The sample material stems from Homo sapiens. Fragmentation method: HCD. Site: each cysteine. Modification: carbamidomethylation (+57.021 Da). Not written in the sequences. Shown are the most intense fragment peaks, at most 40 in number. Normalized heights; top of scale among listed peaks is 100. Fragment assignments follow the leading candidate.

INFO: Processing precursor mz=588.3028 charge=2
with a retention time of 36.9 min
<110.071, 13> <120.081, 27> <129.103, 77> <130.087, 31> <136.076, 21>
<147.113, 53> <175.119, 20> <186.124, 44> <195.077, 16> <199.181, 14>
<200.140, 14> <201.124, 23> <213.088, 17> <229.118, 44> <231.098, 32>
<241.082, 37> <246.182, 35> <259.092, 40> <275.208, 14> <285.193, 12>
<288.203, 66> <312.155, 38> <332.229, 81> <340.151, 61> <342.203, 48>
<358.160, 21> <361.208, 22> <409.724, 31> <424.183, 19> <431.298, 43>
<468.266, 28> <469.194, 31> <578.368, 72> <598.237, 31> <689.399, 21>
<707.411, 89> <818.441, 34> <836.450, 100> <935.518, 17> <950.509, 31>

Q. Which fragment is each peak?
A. [(120.081, "imm. F"), (129.103, "y1-H2O"), (130.087, "y1-NH3"), (147.113, "y1"), (186.124, "int(GK)"), (201.124, "int(EV-CO)"), (213.088, "a2"), (229.118, "int(EV)"), (231.098, "int(EE-CO)"), (241.082, "b2"), (259.092, "int(EE)"), (275.208, "y2"), (285.193, "int(VGK)"), (312.155, "a3"), (332.229, "y3"), (340.151, "b3"), (358.160, "int(EVE)"), (409.724, "y7-H2O²⁺"), (431.298, "y4"), (468.266, "y8²⁺"), (469.194, "b4"), (578.368, "y5"), (598.237, "b5"), (689.399, "y6-H2O"), (707.411, "y6"), (818.441, "y7-H2O"), (836.450, "y7"), (935.518, "y8")]

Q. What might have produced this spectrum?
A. [Gln->pyro-Glu]-QEVEEFVGKK (confidence 99%)

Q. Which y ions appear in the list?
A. y1, y2, y3, y4, y5, y6, y7 and y8.

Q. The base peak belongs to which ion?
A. m/z 836.450: y7, the last 7 residues (EEFVGKK), charge 1+.